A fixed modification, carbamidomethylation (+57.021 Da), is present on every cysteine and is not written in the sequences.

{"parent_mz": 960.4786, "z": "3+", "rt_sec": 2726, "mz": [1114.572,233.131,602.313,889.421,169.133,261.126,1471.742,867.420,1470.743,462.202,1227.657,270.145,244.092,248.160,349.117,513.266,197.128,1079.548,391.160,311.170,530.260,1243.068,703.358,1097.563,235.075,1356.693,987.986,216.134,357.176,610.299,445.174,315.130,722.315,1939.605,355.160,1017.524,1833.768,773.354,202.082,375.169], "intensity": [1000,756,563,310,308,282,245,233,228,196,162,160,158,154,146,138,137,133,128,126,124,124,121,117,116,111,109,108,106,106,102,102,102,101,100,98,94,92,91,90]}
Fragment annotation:
ion	m/z
b2-CH4SO	197.128
int. NS	202.082
a2	233.131
int. SM[+15.9949]	235.075
int. NE	244.092
y2	248.160
b2	261.126
b3-CH4SO	311.170
int. ANE	315.130
int. NSM[+15.9949]	349.117
int. PQE	355.160
int. INE	357.176
b3	375.169
int. NEF	391.160
b4-NH3	445.174
b4	462.202
int. PKGET	513.266
y5	602.313
y6	703.358
b6	722.315
y8	889.421
y9	1017.524
y19^2	1079.548
y10-NH3	1097.563
y10	1114.572
y11	1227.657
y12	1356.693
y13	1470.743
y13 isotope	1471.742
Candidates: {"M[+15.9949]INSM[+15.9949]LLANEFINELPKGETPQETK": "confident, 99%"}
Mods: oxidation on M1 and oxidation on M5; Chemical formula: C124H203N31O43S2; Theoretical neutral mass: 2878.4092 Da; Precursor mass error: +1.6 ppm; Share of listed intensity explained: 80%; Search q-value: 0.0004; From protein: Peptidase T (pepT, A5FHU2); Species: Flavobacterium johnsoniae; Order not fixed by the main ion series: M1-I2, M5-L6, L7-I12, G18-E19, P21-E23, T24-K25

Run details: The analysed material came from Flavobacterium johnsoniae UW101. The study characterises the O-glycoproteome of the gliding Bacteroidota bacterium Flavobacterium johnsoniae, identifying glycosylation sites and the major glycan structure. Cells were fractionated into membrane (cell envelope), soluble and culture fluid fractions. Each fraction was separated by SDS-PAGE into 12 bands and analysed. The sample: strain: UW101; extract: SDS-PAGE gel bands, trypsin digest. Digestion was done with trypsin. Measured on Orbitrap Fusion Lumos.